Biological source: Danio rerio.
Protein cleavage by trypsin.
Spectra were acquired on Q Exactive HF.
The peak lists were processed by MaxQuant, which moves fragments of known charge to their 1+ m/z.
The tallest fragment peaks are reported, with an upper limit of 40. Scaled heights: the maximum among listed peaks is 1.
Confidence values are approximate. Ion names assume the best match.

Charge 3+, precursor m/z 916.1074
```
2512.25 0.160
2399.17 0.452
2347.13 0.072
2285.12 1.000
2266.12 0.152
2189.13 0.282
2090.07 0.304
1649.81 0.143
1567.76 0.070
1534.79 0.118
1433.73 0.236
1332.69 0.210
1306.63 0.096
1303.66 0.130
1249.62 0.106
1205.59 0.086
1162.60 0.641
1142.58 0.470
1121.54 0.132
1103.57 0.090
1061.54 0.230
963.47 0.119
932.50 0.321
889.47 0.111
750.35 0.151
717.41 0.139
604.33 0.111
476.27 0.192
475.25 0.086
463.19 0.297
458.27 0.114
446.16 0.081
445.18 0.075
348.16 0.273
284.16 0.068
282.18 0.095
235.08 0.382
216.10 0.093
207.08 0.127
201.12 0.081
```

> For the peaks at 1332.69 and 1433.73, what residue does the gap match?
The gap comes to 101.04. The residue that fits is threonine (T), residue mass 101.05.

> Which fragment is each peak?
y4 476.27
y5 604.33
y6 717.41
y8 932.50
y9 1061.54
y10 1162.60
y12 1332.69
y13 1433.73
y14 1534.79
y15 1649.81
y21 2+ 1142.58
y22 2399.17
y23 2512.25
b2 235.08
b3 348.16
b4 463.19
y21-H2O 2266.12
b3-CH4SO 284.16
b4-H2O 445.18
a2 207.08
int. SL 201.12
int. SQ 216.10

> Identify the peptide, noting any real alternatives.
M[Oxidation]SLDPADLTHDTTGLTESQLQSLEK, confident, 99%

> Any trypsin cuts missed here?
None.

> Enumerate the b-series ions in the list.
b2, b3 and b4.

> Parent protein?
Nenf protein (nenf, Q08CU3), residues 89 to 113.